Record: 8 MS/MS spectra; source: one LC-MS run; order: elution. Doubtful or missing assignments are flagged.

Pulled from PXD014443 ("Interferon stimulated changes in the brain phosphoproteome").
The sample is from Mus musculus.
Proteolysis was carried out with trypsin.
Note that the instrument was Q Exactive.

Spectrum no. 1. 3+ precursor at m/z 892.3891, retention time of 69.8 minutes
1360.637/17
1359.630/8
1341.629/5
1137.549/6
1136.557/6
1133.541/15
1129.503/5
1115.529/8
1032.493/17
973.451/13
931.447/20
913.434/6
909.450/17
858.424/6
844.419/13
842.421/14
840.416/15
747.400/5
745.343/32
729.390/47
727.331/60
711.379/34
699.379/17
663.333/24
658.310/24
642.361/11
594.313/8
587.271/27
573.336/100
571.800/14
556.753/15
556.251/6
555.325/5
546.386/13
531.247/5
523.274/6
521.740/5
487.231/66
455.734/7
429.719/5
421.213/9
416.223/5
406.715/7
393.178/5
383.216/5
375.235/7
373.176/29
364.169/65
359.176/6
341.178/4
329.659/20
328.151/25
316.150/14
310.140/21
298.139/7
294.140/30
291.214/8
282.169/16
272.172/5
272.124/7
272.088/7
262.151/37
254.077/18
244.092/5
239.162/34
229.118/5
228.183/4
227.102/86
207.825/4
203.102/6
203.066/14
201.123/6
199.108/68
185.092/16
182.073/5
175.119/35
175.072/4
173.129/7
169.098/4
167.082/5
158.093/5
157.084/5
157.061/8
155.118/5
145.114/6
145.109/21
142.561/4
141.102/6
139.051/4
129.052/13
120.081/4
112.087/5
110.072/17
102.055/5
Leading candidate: (itraq4)-HTGM(ox)ASIDSSAPETTSDSS(ph)PTLSR [highly likely]
Explained intensity: 75%
Protein's organism: Mus musculus
Residues whose order the peaks leave open: G3-M4, S9-S19, P20-T21
Explained peaks:
- 102.055: immonium E
- 110.072: immonium H
- 112.087: immonium R-NH3
- 141.102: int AP-CO
- 145.109: whole tag
- 157.061: int SS-H2O
- 158.093: y1-NH3
- 169.098: int AP
- 173.129: int SI-CO
- 175.072: int SS
- 175.119: y1
- 185.092: int TT-H2O
- 199.108: int PT
- 201.123: int SI
- 203.066: int DS
- 203.102: int TT
- 227.102: int PE
- 229.118: int ID
- 262.151: y2
- 282.169: b1
- 294.140: b4²⁺
- 298.139: int APE
- 310.140: int PET-H2O
- 316.150: int SID
- 328.151: int PET
- 329.659: b5²⁺
- 364.169: b6-H2O²⁺
- 373.176: b6²⁺
- 375.235: y3
- 383.216: b2
- 429.719: b7²⁺
- 487.231: b8²⁺
- 521.740: b9-H2O²⁺
- 523.274: b4-CH4SO
- 555.325: y5-H2O
- 573.336: y5
- 587.271: b4
- 594.313: b5-CH4SO
- 642.361: y6-H3PO4
- 658.310: b5
- 727.331: b6-H2O
- 729.390: y7-H3PO4
- 745.343: b6
- 840.416: b7-H2O
- 844.419: y8-H3PO4
- 858.424: b7
- 909.450: b8-CH4SO
- 931.447: y9-H3PO4
- 973.451: b8
- 1032.493: y10-H3PO4
- 1129.503: b10-H2O
- 1133.541: y11-H3PO4
- 1359.630: y13-H3PO4

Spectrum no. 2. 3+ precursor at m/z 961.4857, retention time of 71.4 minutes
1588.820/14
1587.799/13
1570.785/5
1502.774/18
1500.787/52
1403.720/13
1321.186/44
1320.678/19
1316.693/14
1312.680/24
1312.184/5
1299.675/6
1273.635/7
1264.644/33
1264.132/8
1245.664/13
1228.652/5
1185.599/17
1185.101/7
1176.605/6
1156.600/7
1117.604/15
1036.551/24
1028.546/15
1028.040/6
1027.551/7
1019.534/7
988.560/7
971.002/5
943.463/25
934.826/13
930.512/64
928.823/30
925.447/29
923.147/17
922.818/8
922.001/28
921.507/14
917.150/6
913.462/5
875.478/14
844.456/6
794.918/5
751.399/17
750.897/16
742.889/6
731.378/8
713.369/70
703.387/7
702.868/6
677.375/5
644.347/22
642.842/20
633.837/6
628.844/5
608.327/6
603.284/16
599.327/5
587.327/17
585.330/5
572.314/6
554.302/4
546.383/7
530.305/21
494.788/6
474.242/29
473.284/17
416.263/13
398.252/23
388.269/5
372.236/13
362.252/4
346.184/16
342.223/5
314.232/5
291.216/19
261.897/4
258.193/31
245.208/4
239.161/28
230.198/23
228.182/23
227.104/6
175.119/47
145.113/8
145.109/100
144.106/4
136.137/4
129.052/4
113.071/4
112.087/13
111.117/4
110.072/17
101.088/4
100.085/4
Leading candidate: (itraq4)-LGTGGGGSPDK(itraq4)S(ph)PSAQELK(itraq4)EQGNR [more likely than not]; alternatively (itraq4)-LGTGGGGS(ph)PDK(itraq4)SPSAQELK(itraq4)EQGNR [less likely]
These differ only in where the modification sits.
Protein's organism: Mus musculus
Explained peaks, assuming the first:
- 112.087: immonium R-NH3
- 145.109: whole tag
- 175.119: y1
- 230.198: a1
- 258.193: b1
- 346.184: y3
- 388.269: a3
- 398.252: b3-H2O
- 416.263: b3
- 473.284: b4
- 474.242: y4
- 494.788: y7²⁺
- 530.305: b5
- 572.314: int SPDK(itraq4)
- 587.327: b6
- 599.327: b11-H2O²⁺
- 603.284: y5
- 608.327: b11²⁺
- 642.842: b12-H3PO4²⁺
- 644.347: b7
- 703.387: a8
- 713.369: b8-H2O
- 731.378: b8
- 750.897: y12²⁺
- 751.399: y12²⁺+i
- 875.478: y6
- 921.507: y14-H3PO4²⁺
- 922.001: y14-H3PO4²⁺+i
- 925.447: b10-H2O
- 928.823: precursor-H3PO4³⁺
- 943.463: b10
- 988.560: y7
- 1027.551: y16-H3PO4²⁺
- 1117.604: y8
- 1156.600: y20-H3PO4²⁺
- 1185.101: y21-H3PO4²⁺
- 1185.599: y21-H3PO4²⁺+i
- 1228.652: y9-NH3
- 1245.664: y9
- 1264.132: y23-H3PO4²⁺
- 1299.675: y10-NH3
- 1316.693: y10
- 1403.720: y11
- 1500.787: y12

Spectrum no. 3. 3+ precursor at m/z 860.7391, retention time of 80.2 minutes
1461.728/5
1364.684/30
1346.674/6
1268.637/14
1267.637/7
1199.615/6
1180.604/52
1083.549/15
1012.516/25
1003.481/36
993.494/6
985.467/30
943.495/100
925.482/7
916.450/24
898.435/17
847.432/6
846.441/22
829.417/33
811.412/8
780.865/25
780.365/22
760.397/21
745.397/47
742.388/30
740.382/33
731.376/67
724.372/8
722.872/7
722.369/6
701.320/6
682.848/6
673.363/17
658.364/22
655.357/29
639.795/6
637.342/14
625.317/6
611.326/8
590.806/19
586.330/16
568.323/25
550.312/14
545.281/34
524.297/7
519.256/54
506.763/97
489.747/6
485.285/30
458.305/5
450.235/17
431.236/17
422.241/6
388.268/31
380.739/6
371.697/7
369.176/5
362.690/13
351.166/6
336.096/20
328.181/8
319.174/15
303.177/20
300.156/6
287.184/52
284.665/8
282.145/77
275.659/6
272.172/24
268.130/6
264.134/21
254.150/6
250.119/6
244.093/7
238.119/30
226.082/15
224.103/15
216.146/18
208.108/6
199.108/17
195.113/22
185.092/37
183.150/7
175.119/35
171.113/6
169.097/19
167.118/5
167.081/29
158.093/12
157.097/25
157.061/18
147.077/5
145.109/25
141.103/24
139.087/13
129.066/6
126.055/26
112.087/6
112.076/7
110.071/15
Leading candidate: (itraq4)-AAPTTSSSSSPPSPAS(ph)PTSLNQGAR [almost certain]
Explained intensity: 71%
Residues whose order the peaks leave open: P3-T4, P11-S13, P14-S16, G23-A24
Explained peaks:
- 112.087: immonium R-NH3
- 129.066: int GA
- 141.103: int AP-CO
- 145.109: whole tag
- 157.097: int SP-CO
- 158.093: y1-NH3
- 167.081: int SP-H2O
- 167.118: int PP-CO
- 169.097: int AP
- 171.113: int PT-CO
- 175.119: y1
- 185.092: int SP
- 195.113: int PP
- 199.108: int PT
- 216.146: b1
- 264.134: int SPP-H2O
- 282.145: int SPP
- 287.184: b2
- 300.156: int PTT
- 303.177: y3
- 336.096: int PAS(ph)
- 369.176: int SSPP
- 431.236: y4
- 450.235: int PPSPA
- 485.285: b4
- 506.763: y10-H3PO4²⁺
- 545.281: y5
- 568.323: b5-H2O
- 586.330: b5
- 590.806: y12-H3PO4²⁺
- 639.795: y12²⁺
- 655.357: b6-H2O
- 658.364: y6
- 673.363: b6
- 682.848: y14-H3PO4²⁺
- 731.376: y15-H3PO4²⁺
- 742.388: b7-H2O
- 745.397: y7
- 760.397: b7
- 780.365: y15²⁺
- 780.865: y15²⁺+i
- 829.417: b8-H2O
- 846.441: y8
- 847.432: b8
- 916.450: b9-H2O
- 925.482: y9-H2O
- 943.495: y9
- 1003.481: b10-H2O
- 1012.516: y10-H3PO4
- 1083.549: y11-H3PO4
- 1180.604: y12-H3PO4
- 1267.637: y13-H3PO4
- 1364.684: y14-H3PO4

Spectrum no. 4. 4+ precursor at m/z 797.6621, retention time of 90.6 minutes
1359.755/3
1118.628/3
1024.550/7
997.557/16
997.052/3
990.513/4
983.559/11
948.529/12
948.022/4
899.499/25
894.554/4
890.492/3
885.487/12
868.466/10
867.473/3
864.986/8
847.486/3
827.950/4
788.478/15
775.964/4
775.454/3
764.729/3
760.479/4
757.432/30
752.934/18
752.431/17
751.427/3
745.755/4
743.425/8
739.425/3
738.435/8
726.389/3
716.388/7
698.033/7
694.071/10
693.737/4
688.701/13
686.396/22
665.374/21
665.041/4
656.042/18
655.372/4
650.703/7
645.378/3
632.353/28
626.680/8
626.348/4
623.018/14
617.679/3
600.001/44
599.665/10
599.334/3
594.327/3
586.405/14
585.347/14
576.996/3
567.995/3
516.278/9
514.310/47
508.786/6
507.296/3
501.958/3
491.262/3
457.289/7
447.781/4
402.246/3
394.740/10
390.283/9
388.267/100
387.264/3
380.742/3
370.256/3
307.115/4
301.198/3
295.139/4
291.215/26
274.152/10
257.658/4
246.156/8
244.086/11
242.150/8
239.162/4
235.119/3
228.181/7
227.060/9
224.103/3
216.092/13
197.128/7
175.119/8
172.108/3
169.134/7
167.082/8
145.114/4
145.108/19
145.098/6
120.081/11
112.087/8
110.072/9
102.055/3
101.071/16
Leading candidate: (itraq4)-ELEK(itraq4)PMQSK(itraq4)PQS(ph)PVIQATAGS(ph)PK(itraq4) [almost certain]
Explained intensity: 52%
Protein's organism: Mus musculus
Residues whose order the peaks leave open: L2-E3, P5-M6, Q7-K9, P10-Q11, S12-V14, I15-S21
Explained peaks:
- 101.071: immonium Q
- 102.055: immonium E
- 145.108: whole tag
- 169.134: int PV-CO
- 197.128: int PV
- 242.150: int IQ
- 246.156: a1
- 257.658: y4-H3PO4²⁺
- 274.152: b1
- 291.215: y1
- 370.256: y2-H2O
- 388.267: y2
- 394.740: b4²⁺
- 402.246: int EK(itraq4)
- 457.289: y3-H3PO4
- 501.958: b9³⁺
- 508.786: b6²⁺
- 514.310: y4-H3PO4
- 516.278: b3
- 576.996: b11³⁺
- 585.347: y5-H3PO4
- 686.396: y6-H3PO4
- 698.033: b14³⁺
- 716.388: int PMQSK(itraq4)
- 743.425: b9-H2O²⁺
- 752.431: b9²⁺
- 752.934: b9²⁺+i
- 757.432: y7-H3PO4
- 760.479: a4
- 788.478: b4
- 864.986: b11²⁺
- 885.487: y8-H3PO4
- 899.499: b12-H3PO4²⁺
- 948.022: b13-H3PO4²⁺
- 997.557: b14-H3PO4²⁺

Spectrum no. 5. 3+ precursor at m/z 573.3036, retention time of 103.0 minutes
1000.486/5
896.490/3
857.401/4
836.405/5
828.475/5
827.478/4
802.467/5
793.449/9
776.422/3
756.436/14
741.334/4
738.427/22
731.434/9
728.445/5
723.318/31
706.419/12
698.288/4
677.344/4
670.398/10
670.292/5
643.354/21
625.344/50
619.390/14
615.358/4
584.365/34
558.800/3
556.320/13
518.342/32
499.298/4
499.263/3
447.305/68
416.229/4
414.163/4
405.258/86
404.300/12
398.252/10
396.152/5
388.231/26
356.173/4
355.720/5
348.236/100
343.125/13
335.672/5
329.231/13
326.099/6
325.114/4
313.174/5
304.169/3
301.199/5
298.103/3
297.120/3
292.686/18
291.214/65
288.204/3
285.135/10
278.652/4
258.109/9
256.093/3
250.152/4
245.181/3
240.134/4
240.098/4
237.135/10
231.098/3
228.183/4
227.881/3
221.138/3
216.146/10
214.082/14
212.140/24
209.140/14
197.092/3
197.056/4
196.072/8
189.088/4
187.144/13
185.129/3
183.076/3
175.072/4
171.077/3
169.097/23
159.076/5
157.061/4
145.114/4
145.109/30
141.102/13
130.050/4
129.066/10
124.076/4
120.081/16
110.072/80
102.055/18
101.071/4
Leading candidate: (itraq4)-AIS(ph)TGSLASSTINK(itraq4) [more likely than not]; alternatively (itraq4)-AIST(ph)GSLASSTINK(itraq4) [less likely]
These differ only in where the modification sits.
Protein's organism: Mus musculus
Explained peaks, assuming the first:
- 145.109: whole tag
- 216.146: b1
- 291.214: y1
- 301.199: y4-H2O²⁺
- 329.231: b2
- 388.231: y2-NH3
- 398.252: b3-H3PO4
- 405.258: y2
- 499.298: b4-H3PO4
- 518.342: y3
- 556.320: b5-H3PO4
- 619.390: y4
- 643.354: b6-H3PO4
- 706.419: y5
- 723.318: b6-H2O
- 741.334: b6
- 756.436: b7-H3PO4
- 776.422: y6-NH3
- 793.449: y6
- 827.478: b8-H3PO4
- 836.405: b7-H2O

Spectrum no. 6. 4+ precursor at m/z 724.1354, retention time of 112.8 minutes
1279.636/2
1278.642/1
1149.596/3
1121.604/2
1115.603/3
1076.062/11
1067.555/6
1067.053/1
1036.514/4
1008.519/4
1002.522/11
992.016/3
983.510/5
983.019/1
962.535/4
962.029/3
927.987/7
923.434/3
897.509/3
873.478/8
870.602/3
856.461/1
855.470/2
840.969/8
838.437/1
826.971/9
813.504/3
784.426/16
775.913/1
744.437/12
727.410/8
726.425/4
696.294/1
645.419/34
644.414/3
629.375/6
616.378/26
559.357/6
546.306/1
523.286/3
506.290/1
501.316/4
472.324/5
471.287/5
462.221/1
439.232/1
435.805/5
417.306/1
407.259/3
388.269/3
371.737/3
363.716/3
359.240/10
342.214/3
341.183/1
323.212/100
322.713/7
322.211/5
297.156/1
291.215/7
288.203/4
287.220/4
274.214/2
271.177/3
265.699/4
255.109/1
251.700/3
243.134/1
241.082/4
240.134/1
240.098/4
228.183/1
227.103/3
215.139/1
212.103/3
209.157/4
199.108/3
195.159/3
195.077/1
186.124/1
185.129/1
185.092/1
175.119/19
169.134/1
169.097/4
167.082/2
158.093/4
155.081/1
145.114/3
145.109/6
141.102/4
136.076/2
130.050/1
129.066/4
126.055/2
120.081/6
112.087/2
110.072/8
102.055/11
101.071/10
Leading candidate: (itraq4)-K(itraq4)LDPAQS(ph)ASRENLLEEQGSIALR [about even]; alternatively (itraq4)-K(itraq4)LDPAQSAS(ph)RENLLEEQGSIALR [about even]
These differ only in where the modification sits.
Protein's organism: Mus musculus
Explained peaks, assuming the first:
- 101.071: immonium Q
- 102.055: immonium E
- 112.087: immonium R-NH3
- 141.102: int PA-CO
- 145.109: whole tag
- 158.093: y1-NH3
- 169.097: int PA
- 175.119: y1
- 185.129: int IA
- 209.157: b1²⁺
- 215.139: int LE-CO
- 243.134: int LE
- 265.699: b2²⁺
- 271.177: y2-NH3
- 288.203: y2
- 297.156: int PAQ
- 323.212: b3²⁺
- 342.214: y3-NH3
- 359.240: y3
- 363.716: y7-H2O²⁺
- 371.737: b4²⁺
- 407.259: b5²⁺
- 417.306: b1
- 471.287: b6²⁺
- 472.324: y4
- 559.357: y5
- 616.378: y6
- 645.419: b3
- 726.425: y7-H2O
- 727.410: y7-NH3
- 744.437: y7
- 784.426: b12-H3PO4²⁺
- 813.504: b5
- 840.969: b13-H3PO4²⁺
- 855.470: y8-H2O
- 856.461: y8-NH3
- 873.478: y8
- 897.509: b14-H3PO4²⁺
- 927.987: y17-H3PO4²⁺
- 962.029: b15-H3PO4²⁺
- 962.535: b15-H3PO4²⁺+i
- 992.016: y18-H3PO4²⁺
- 1002.522: y9
- 1076.062: y20-H3PO4²⁺
- 1115.603: y10

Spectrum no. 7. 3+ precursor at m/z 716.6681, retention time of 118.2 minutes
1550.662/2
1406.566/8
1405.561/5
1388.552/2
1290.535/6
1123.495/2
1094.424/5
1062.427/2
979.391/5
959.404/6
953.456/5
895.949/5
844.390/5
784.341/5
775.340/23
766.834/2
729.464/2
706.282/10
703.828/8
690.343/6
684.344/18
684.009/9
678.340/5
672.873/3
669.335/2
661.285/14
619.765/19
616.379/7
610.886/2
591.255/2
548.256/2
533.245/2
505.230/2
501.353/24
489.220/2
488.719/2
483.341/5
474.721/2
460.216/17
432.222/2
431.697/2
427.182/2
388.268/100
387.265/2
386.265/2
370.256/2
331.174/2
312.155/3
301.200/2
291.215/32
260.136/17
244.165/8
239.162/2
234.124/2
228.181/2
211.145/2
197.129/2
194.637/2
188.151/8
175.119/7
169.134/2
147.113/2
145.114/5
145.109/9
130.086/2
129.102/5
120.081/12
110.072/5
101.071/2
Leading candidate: (itraq4)-DAEMDRNFDT(ph)LDLPK(itraq4) [almost certain]
Explained intensity: 71%
Protein's organism: Mus musculus
Residues whose order the peaks leave open: none
Explained peaks:
- 120.081: immonium F
- 145.109: whole tag
- 194.637: y2²⁺
- 211.145: int LP
- 260.136: b1
- 291.215: y1
- 331.174: b2
- 370.256: y2-H2O
- 388.268: y2
- 431.697: b6²⁺
- 432.222: a3
- 460.216: b3
- 483.341: y3-H2O
- 488.719: b7²⁺
- 489.220: b7²⁺+i
- 501.353: y3
- 533.245: int DRNF
- 591.255: b4
- 616.379: y4
- 619.765: b9²⁺
- 661.285: b10-H3PO4²⁺
- 672.873: y10-H3PO4²⁺
- 684.009: precursor-H3PO4³⁺
- 684.344: precursor-H3PO4³⁺+i
- 706.282: b5
- 729.464: y5
- 775.340: b12-H3PO4²⁺
- 895.949: y14-H3PO4²⁺
- 959.404: b7-NH3
- 1123.495: b8

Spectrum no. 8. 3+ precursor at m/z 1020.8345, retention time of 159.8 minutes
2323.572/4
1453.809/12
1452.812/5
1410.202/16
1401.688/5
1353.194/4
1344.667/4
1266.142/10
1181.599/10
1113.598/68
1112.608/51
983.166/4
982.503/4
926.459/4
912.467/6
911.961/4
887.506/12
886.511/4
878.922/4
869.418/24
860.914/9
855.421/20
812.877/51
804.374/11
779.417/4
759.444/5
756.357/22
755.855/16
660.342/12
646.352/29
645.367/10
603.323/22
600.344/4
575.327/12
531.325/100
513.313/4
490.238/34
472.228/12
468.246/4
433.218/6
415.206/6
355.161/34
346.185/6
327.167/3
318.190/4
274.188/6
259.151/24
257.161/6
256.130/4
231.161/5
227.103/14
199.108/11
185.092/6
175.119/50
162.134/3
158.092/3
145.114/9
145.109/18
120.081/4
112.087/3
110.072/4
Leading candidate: (itraq4)-NSSGLGFS(ph)FSREDNLIPEQINGSIVR [more likely than not]; alternatively (itraq4)-NSSGLGFSFS(ph)REDNLIPEQINGSIVR [less likely]
These differ only in where the modification sits.
Protein's organism: Mus musculus
Explained peaks, assuming the first:
- 112.087: immonium R-NH3
- 120.081: immonium F
- 145.109: whole tag
- 158.092: y1-NH3
- 175.119: y1
- 199.108: int PE-CO
- 227.103: int PE
- 257.161: y2-NH3
- 259.151: b1
- 274.188: y2
- 318.190: a2
- 346.185: b2
- 355.161: int PEQ
- 415.206: b3-H2O
- 433.218: b3
- 468.246: int IPEQ
- 472.228: b4-H2O
- 490.238: b4
- 513.313: y5-H2O
- 531.325: y5
- 575.327: a5
- 603.323: b5
- 645.367: y6
- 660.342: b6
- 755.855: b13-H3PO4²⁺
- 756.357: b13-H3PO4²⁺+i
- 812.877: b14-H3PO4²⁺
- 869.418: b15-H3PO4²⁺
- 886.511: y8
- 1112.608: y10
- 1401.688: y25²⁺
- 1452.812: y13